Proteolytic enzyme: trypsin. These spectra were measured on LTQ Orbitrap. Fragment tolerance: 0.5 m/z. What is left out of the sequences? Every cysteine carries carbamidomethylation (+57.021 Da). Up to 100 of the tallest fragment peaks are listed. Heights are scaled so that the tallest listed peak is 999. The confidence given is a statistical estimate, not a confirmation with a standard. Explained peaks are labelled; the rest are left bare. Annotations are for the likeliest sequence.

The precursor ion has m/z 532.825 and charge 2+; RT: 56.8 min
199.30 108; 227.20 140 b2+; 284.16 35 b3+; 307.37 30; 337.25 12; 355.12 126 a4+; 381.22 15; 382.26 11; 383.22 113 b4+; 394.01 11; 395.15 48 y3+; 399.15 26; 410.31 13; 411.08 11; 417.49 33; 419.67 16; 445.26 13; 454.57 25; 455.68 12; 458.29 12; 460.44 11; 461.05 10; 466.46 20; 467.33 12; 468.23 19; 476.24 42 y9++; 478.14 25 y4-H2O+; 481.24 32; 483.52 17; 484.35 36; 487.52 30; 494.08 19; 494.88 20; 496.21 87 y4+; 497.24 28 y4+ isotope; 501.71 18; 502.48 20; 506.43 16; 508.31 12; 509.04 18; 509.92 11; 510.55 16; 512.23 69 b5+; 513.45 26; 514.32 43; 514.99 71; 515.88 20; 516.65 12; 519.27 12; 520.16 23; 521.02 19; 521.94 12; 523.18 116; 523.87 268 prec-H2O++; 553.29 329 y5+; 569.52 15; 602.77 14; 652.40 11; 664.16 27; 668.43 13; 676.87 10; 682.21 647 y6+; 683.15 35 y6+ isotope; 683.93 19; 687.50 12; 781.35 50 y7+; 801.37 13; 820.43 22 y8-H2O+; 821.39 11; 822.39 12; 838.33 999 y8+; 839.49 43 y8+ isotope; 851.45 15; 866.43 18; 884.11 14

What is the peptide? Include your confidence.
LLGVEGTTLR[Label:13C(6)]
Certainty: high
Alternative assignments: none

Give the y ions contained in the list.
y3, y4, y5, y6, y7, y8 and y9.

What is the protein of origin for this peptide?
Unconventional myosin-Ic (Myo1c, Q9WTI7), residues 341 to 350.